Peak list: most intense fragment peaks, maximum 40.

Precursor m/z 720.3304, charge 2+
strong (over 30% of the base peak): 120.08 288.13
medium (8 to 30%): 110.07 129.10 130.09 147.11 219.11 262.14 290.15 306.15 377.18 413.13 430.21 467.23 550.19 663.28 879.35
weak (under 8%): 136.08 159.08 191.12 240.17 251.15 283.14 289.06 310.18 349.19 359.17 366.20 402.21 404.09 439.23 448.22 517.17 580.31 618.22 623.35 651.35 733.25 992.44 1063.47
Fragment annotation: 110.07 is H immonium; 120.08 is F immonium; 129.10 is y1-H2O; 130.09 is y1-NH3; 147.11 is y1; 159.08 is b2; 191.12 is int FA-CO; 219.11 is int FA; 251.15 is int LH; 262.14 is y2; 288.13 is b3-H2O; 289.06 is int HC(triox); 290.15 is int FAA; 306.15 is b3; 349.19 is a4; 359.17 is b4-H2O; 377.18 is b4; 404.09 is int HC(triox)D; 413.13 is y3; 430.21 is b5-H2O; 448.22 is b5; 467.23 is int SELH; 517.17 is int LHC(triox)D; 550.19 is y4; 663.28 is y5; 879.35 is y7; 992.44 is y8; 1063.47 is y9
What it could be: {"GTFAALSELHC(triox)DK": "90%"}
PTMs: trioxidation on C11
Calculated mass: 1438.6398 Da
Precursor mass error: +4.4 ppm
Explained intensity: 87%
Backbone bonds with an ion: 10 of 12
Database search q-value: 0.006
Order not fixed by the main ion series: G1-T2, S7-E8

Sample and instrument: The sample derives from Equus caballus. Digestion enzyme: trypsin. Mass spectrometer used: Q Exactive.